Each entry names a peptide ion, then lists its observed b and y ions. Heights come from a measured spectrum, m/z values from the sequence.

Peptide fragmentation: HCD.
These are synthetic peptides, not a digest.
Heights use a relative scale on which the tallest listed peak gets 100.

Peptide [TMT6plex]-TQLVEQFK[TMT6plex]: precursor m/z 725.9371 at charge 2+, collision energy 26
331.218 65 b1
376.276 70 y1
459.276 61 b2
523.344 54 y2
572.361 81 b3
651.403 70 y3
671.429 87 b4
780.445 100 y4
800.472 66 b5
879.514 62 y5
928.530 36 b6
992.598 37 y6
1075.599 25 b7
1120.656 36 y7

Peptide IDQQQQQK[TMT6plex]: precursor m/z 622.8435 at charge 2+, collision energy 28
229.118 16 b2
357.177 36 b3
376.276 91 y1
380.729 4 y4²⁺
444.759 10 y5²⁺
485.235 21 b4
504.334 96 y2
508.788 11 y6²⁺
566.301 5 y7²⁺
613.294 11 b5
632.393 100 y3
741.353 8 b6
760.451 82 y4
888.510 32 y5
1131.596 5 y7

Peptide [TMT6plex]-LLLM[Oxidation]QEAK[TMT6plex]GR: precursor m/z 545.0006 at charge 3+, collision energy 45
175.119 25 y1
232.140 9 y2
330.721 31 y4²⁺
343.254 89 b1
395.243 3 y5²⁺
456.338 100 b2
459.272 9 y6²⁺
569.422 56 b3
589.398 4 y3
660.435 11 y4
789.478 8 y5
917.537 10 y6

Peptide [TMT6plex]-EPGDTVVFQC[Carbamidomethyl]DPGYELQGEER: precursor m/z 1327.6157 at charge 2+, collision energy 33
175.119 6 y1
304.162 8 y2
359.213 47 b1
456.266 2 b2
490.226 4 y4
513.287 1 b3
618.284 4 y5
628.314 36 b4
729.362 8 b5
731.368 8 y6
828.430 13 b6
860.411 2 y7
927.498 19 b7
1023.474 1 y8
1074.567 6 b8
1080.496 1 y9
1148.513 6 y20²⁺
1177.548 100 y10
1202.625 4 b9
1292.575 2 y11
1452.606 3 y12
1477.683 26 b11
1580.665 2 y13
1727.733 3 y14
1826.801 1 y15

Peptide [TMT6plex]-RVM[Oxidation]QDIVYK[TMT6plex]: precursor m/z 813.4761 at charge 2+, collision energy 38
376.276 78 y1
386.271 44 b1
485.340 6 b2
539.339 66 y2
638.407 26 y3
751.492 100 y4
866.518 11 y5
875.461 20 b5
994.577 9 y6
1087.613 4 b7
1250.677 4 b8

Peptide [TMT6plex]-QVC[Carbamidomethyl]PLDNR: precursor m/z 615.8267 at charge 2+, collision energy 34
175.119 18 y1
289.162 100 y2
358.229 32 b1
404.189 5 y3
457.297 22 b2
614.326 12 y5
617.328 40 b3
714.381 2 b4
774.356 15 y6
827.465 11 b5
873.425 17 y7
942.492 56 b6
1056.535 9 b7